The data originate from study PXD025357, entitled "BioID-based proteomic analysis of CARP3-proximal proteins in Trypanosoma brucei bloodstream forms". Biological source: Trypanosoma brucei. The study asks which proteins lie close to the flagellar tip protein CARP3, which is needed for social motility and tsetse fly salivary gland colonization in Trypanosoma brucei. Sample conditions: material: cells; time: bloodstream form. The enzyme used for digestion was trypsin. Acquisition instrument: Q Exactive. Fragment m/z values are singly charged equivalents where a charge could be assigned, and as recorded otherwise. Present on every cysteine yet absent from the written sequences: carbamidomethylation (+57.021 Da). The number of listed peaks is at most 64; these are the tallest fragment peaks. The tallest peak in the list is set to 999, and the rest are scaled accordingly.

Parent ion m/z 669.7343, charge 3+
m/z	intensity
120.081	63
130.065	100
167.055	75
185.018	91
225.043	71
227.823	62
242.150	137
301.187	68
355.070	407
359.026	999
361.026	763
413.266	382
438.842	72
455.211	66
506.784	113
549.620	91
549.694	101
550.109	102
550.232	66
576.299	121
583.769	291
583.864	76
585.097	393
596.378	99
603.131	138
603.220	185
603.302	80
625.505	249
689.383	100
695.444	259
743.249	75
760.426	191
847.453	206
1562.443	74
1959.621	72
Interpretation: VAALQLVPLLAASALTSSGPK, probability 90%
Chemical formula: C91H159N23O27; Mass error: +1.7 ppm; Matched intensity: 18%; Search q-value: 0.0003; Protein match: Uncharacterized protein (TB927.1.3260, Q4GYP7); Protein's organism: Trypanosoma brucei; Order taken from the database: V1-A3, L4-L6, P8-A12, T16-S18, G19-K21
Peaks accounted for:
| m/z | ion |
|---|---|
| 695.444 | b7 |
| 847.453 | y9 |
| 760.426 | y8 |
| 242.150 | b3 |
| 576.299 | y6 |
| 689.383 | y7 |
| 596.378 | b6 |
| 301.187 | y3 |